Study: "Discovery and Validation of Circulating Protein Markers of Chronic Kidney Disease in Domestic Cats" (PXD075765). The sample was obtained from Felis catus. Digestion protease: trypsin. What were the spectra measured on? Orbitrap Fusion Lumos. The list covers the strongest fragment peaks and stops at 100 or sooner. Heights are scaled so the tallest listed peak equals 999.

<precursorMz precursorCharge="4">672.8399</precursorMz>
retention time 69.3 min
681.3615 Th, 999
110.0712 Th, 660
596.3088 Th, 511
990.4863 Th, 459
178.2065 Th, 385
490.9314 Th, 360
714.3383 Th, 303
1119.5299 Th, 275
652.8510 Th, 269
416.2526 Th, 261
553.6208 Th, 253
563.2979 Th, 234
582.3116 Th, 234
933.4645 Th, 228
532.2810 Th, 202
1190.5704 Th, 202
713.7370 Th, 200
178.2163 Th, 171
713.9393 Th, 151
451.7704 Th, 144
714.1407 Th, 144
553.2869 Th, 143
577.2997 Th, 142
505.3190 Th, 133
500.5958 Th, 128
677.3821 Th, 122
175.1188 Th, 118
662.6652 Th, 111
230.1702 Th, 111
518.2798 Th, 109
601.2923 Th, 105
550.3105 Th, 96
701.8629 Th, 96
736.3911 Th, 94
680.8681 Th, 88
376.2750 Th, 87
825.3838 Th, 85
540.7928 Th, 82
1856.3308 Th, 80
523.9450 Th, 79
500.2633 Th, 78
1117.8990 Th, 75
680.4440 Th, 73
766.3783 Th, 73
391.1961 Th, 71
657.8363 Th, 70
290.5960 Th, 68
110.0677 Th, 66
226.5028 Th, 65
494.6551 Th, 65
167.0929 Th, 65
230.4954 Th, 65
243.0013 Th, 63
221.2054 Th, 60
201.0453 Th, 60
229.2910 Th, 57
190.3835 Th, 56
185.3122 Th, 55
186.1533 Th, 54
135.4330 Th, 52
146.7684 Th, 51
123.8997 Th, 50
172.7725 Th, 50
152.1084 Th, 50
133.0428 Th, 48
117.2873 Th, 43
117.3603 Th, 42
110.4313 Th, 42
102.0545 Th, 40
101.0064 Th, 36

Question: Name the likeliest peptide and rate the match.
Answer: [+229.1629]-K[+229.1629]EDAC[+57.0215]Q[+0.9840]LGHAEGPC[+57.0215]LGMVTR, 95%

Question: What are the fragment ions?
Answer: y1 +R at 175.12; y5 at 563.30; y8 +PC[+57.0215]L at 933.46; y9 +G at 990.49; y10 +E at 1119.53; y11 +A at 1190.57; b3 2+ +[+229.1629]-K[+229.1629]ED at 416.25; b4 2+ +A at 451.77; b6 2+ +C[+57.0215]Q[+0.9840] at 596.31; b7 2+ +L at 652.85; b8 2+ +G at 681.36; b9 3+ +H at 500.26; b10 3+ +A at 523.95; E immonium at 102.05; H immonium at 110.07; C(cam) immonium at 133.04; whole tag at 230.17; b9 3+ isotope at 500.60

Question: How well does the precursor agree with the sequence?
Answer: The m/z should be 672.8382 in theory, so the error is +2.6 ppm.

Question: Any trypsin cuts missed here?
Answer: 1 left uncut: after K1.